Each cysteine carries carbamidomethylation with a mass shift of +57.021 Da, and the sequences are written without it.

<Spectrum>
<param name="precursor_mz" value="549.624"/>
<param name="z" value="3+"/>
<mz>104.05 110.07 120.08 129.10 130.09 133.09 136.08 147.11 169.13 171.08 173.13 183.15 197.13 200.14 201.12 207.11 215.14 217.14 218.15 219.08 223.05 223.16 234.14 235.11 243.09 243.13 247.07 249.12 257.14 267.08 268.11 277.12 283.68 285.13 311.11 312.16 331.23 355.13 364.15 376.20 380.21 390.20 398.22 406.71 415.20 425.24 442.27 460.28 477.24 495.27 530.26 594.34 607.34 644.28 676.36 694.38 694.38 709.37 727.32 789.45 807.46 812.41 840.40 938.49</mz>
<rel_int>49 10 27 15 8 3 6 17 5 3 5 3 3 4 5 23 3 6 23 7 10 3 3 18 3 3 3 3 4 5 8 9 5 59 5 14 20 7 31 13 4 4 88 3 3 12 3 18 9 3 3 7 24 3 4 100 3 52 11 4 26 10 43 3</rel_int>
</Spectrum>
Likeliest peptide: FHLPVDMLSFELAK (prob. 99%)
Bond coverage: 12 of 13 | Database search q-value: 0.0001 | Neutral mass: 1645.850 Da | Order taken from the database: F1-H2
Peaks accounted for: 147.11 = y_1, 218.15 = y_2, 331.23 = y_3, 460.28 = y_4, 607.34 = y_5, 694.38 = y_6, 807.46 = y_7, 938.49 = y_8, 285.13 = b_2, 398.22 = b_3, 495.27 = b_4, 594.34 = b_5, 709.37 = b_6, 840.40 = b_7, 129.10 = y_1-H2O, 130.09 = y_1-NH3, 200.14 = y_2-H2O, 201.12 = y_2-NH3, 442.27 = y_4-H2O, 676.36 = y_6-H2O, 789.45 = y_7-H2O, 380.21 = b_3-H2O, 257.14 = a_2, 812.41 = a_7, 169.13 = internal PV-CO, 197.13 = internal PV, 207.11 = internal SF-CO, 215.14 = internal EL-CO, 219.08 = internal DM-CO, 235.11 = internal SF, 243.13 = internal EL, 247.07 = internal DM, 249.12 = internal FE-CO, 277.12 = internal FE, 312.16 = internal PVD, 364.15 = internal SFE, 390.20 = internal FEL, 425.24 = internal LPVD, 477.24 = internal LSFE, 104.05 = imm(M), 110.07 = imm(H), 120.08 = imm(F)

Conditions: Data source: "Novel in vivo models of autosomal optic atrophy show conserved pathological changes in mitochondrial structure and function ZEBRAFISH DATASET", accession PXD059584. The material is from Danio rerio. Experimental condition: material: larval heads. The enzyme used for digestion was trypsin. Acquisition was done on Q Exactive. Charge deconvolution was applied to those fragments whose charge was readable.